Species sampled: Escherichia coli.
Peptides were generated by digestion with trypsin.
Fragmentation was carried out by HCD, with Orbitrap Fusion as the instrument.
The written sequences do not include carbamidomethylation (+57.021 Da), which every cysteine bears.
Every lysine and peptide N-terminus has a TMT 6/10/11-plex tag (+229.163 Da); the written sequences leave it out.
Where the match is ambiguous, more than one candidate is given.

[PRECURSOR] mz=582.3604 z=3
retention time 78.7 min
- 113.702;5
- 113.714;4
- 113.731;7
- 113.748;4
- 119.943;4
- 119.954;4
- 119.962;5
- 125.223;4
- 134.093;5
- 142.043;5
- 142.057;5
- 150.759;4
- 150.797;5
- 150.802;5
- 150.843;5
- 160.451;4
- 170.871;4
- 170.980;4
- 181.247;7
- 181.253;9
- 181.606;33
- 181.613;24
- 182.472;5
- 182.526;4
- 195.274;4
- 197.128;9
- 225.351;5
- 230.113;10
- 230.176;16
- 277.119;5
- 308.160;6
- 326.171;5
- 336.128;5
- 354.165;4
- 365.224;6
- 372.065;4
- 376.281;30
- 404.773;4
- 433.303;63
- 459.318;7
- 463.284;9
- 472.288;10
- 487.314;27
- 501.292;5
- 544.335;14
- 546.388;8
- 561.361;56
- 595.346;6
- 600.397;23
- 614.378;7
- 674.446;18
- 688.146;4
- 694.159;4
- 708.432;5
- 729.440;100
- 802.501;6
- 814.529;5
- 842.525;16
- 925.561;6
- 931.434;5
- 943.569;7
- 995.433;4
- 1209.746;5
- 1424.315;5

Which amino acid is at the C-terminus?
Lysine (K)

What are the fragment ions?
b5 729.44
y2 433.30
y3 561.36
y1 376.28
b3 487.31
b4 600.40
y4 674.45
b6 842.53
y3-NH3 544.34
int(TQ) 230.11
a3 459.32
b7 943.57
b7-H2O 925.56
y5 802.50
a6 814.53

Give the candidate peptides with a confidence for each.
SGLLEITQLQGK, very strong